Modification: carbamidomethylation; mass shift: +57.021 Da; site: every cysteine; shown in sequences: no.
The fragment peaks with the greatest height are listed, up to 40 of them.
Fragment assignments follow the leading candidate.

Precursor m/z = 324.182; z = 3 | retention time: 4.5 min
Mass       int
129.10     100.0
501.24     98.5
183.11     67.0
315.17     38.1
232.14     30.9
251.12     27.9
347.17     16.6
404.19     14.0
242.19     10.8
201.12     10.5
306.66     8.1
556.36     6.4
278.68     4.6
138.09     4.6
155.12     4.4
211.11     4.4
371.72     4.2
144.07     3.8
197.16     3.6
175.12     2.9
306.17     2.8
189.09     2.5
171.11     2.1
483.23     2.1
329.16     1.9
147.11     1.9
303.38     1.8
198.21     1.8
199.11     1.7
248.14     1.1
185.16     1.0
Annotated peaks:
m/z 175.12: y1
m/z 232.14: y2
m/z 347.17: y3
m/z 404.19: y4
m/z 501.24: y5
m/z 251.12: y5^2
m/z 315.17: y6^2
m/z 371.72: y7^2
m/z 248.14: y7^3
m/z 329.16: y3-H2O
m/z 306.66: y6-NH3^2
m/z 211.11: b2-H2O
m/z 201.12: a2
m/z 242.19: internal IK
Call: EVIKPGN[Deamidated]GR
Certainty: 98%
Modifications: deamidation on N7 | Share of listed intensity explained: 56% | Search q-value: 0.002

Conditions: Cleaved with trypsin. Fragmentation | HCD.